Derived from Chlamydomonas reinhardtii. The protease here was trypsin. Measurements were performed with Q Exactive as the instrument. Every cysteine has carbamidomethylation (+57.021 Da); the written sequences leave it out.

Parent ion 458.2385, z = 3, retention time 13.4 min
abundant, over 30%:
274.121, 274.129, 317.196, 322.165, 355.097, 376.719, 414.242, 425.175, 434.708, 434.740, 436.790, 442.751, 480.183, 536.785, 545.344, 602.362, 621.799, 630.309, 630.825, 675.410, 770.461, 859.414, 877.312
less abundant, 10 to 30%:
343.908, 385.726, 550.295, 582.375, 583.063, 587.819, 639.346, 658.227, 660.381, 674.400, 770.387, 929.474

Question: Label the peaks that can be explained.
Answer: 274.121 [b2] | 376.719 [y7-18^2] | 385.726 [y7^2] | 414.242 [y8^2] | 442.751 [y9^2] | 545.344 [y4] | 550.295 [y11^2] | 602.362 [y5] | 621.799 [y12-17^2] | 630.309 [y12^2] | 770.461 [y7]

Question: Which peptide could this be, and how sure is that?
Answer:
* LCNTGGPAGELKR, 99%

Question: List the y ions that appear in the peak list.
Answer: y4, y5, y7, y8, y9, y11 and y12.